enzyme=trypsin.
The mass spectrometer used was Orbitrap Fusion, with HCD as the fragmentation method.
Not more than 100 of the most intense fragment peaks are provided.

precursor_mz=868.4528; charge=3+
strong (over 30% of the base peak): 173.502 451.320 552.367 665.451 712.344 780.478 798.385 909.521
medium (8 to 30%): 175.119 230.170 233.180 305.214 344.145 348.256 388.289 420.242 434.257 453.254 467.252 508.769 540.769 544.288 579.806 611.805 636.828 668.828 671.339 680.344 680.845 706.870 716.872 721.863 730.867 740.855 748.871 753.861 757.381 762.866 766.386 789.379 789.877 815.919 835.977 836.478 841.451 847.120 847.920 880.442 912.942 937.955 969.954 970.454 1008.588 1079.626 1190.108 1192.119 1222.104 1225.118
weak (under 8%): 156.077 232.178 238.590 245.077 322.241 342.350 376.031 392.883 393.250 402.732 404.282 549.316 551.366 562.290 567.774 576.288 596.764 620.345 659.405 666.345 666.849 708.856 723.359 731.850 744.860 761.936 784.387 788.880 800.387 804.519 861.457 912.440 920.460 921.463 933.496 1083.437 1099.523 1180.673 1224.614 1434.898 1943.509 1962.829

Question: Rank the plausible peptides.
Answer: [TMTpro]-DRVEEM[Oxidation]AANSTAVEDITK[TMTpro]
Match probability: 99%

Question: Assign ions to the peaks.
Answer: 552.367 (y2); 451.320 (y1); 665.451 (y3); 909.521 (y5); 780.478 (y4); 798.385 (b12++); 712.344 (b10++); 305.214 (intact tag); 753.861 (b11-H2O++); 668.828 (b9++); 762.866 (b11++); 1008.588 (y6); 1079.626 (y7); 970.454 (b15++ iso1); 611.805 (b8++); 467.252 (b5++); 344.145 (internal VED); 847.920 (b13++); 789.877 (b12-NH3++); 420.242 (b1); 969.954 (b15++); 789.379 (b12-H2O++); 540.769 (b6++); 912.942 (b14++ iso1); 847.120 (precursor-CH4SO+++); 576.288 (b7++); 912.440 (b14++); 933.496 (b5); 1180.673 (y8); 402.732 (b4++); 567.774 (b7-NH3++); 245.077 (internal ED)

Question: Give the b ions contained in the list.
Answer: b1, b4, b5, b6, b7, b8, b9, b10, b11, b12, b13, b14 and b15.

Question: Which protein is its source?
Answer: A-kinase anchor protein 12 (Akap12, Q5QD51), residues 101 to 118.

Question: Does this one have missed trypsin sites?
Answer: 1, on the C-terminal side of R2.

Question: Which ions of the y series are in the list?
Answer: y1, y2, y3, y4, y5, y6, y7 and y8.